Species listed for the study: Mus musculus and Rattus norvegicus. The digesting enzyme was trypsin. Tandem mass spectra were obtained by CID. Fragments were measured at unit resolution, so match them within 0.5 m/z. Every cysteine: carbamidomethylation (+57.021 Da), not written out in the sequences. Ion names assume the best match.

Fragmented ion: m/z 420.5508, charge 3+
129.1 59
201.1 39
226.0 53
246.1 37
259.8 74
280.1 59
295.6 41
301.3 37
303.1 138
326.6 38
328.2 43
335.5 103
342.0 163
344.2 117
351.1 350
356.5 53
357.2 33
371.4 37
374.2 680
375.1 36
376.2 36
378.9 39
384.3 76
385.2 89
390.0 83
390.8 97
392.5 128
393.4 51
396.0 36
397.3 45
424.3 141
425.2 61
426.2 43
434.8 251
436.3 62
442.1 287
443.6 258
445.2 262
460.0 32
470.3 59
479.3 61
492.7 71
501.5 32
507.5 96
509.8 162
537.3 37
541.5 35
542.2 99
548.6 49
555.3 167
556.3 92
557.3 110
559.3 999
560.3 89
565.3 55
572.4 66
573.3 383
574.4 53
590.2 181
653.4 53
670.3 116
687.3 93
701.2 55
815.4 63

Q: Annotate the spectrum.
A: 246.1 y2, 303.1 y3, 374.2 y4, 445.2 y5, 559.3 y6, 687.3 y7, 344.2 y7++, 509.8 y10++, 442.1 b4, 573.3 b5, 701.2 b6, 351.1 b6++, 815.4 b7, 443.6 b8++, 479.3 b9++, 129.1 y1-H2O, 357.2 y4-NH3, 542.2 y6-NH3, 670.3 y7-NH3, 555.3 b5-H2O, 434.8 b8-H2O++, 557.3 b11++ or y11-H2O++, 375.1 y4 13C, 560.3 y6 13C, 574.4 b5 13C

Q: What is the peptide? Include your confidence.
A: QLAEMQNAAGVK
Match confidence: 99%

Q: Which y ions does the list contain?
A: y2, y3, y4, y5, y6, y7 and y10.

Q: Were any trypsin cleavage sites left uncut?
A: Zero missed sites.

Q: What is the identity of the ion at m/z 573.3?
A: The peak at m/z 573.3 is b5: the first 5 residues (QLAEM), charge 1+.

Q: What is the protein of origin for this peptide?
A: Neurexin-3 (Nrxn3, Q6P9K9, Mus musculus), residues 625 to 636 (shared; other genes: 3).